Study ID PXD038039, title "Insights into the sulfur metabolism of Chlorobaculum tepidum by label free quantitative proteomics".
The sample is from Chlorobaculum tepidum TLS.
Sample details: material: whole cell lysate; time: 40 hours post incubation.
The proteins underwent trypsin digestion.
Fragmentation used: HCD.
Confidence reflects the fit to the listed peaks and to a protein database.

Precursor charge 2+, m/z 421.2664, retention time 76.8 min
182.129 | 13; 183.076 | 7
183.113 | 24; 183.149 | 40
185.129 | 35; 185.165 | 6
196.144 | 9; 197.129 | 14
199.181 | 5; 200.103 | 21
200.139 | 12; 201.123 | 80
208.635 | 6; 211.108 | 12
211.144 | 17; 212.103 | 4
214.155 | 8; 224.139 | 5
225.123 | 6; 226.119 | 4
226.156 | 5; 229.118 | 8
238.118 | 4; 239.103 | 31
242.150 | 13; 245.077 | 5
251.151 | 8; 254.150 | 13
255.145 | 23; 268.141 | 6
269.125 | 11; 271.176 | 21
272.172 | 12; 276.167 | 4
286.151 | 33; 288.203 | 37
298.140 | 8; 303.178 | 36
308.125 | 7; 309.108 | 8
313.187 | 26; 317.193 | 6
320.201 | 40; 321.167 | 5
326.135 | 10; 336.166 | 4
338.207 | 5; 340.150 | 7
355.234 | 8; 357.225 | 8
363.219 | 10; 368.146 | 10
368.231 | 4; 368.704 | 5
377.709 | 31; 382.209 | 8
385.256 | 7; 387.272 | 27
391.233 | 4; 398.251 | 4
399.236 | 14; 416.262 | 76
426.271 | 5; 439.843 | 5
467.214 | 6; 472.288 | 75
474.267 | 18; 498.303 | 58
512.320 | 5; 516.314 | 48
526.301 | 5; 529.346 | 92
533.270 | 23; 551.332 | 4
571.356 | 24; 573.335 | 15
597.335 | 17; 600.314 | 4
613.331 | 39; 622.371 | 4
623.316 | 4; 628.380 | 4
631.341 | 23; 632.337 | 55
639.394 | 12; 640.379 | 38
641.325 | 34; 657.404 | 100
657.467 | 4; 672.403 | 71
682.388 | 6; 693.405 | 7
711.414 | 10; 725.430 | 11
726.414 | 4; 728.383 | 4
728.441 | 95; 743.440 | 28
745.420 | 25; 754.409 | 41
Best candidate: LAQLLQR - 99%
Monoisotopic mass: 840.5181 Da
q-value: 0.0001
Protein match: Dihydrolipoamide acetyltransferase, putative (CT0524, Q8KF08)
Neutral mass: 840.518 Da
Order not shown by the fragments: Q6-R7
Marked peaks: 303.178 y2; 416.262 y3; 529.346 y4; 657.404 y5; 728.441 y6; 185.129 b2; 313.187 b3; 426.271 b4; 286.151 y2-17; 398.251 y3-18; 399.236 y3-17; 512.320 y4-17; 640.379 y5-17; 711.414 y6-17; 355.234 int. QLL